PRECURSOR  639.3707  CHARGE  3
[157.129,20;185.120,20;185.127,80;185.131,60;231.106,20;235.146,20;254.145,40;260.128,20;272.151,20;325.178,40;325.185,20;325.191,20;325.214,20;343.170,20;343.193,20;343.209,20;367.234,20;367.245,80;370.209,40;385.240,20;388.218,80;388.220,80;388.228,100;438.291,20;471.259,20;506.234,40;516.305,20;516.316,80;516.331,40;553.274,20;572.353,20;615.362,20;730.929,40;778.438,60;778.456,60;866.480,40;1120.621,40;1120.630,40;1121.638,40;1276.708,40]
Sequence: LAASILAGVDNIYVKPGSK
Conf.: high, 90%
Mods: none
Calculated monoisotopic mass: 1915.0779 Da
Mass error: +6.5 ppm
Matched intensity: 38%
Cleavages seen: 7 of 18
From protein: rRNA 2'-O-methyltransferase fibrillarin (CHLRE_02g077300v5, A8IA86)
Protein positions: 138-156
Species: Chlamydomonas reinhardtii
Precursor neutral mass: 1915.090 Da
Assignments: 185.127 b2; 325.185 b4-H2O; 343.193 b4; 370.209 y4-H2O; 388.220 y4; 516.316 y5; 778.438 y7; 866.480 y17(2+); 1120.621 y10; 1120.630 b12-H2O; 1121.638 b12-NH3; 1276.708 y12

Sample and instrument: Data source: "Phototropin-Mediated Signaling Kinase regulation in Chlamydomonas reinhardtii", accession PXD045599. Sample origin: Chlamydomonas reinhardtii. Digestion was done with trypsin. Acquisition instrument: TripleTOF 5600.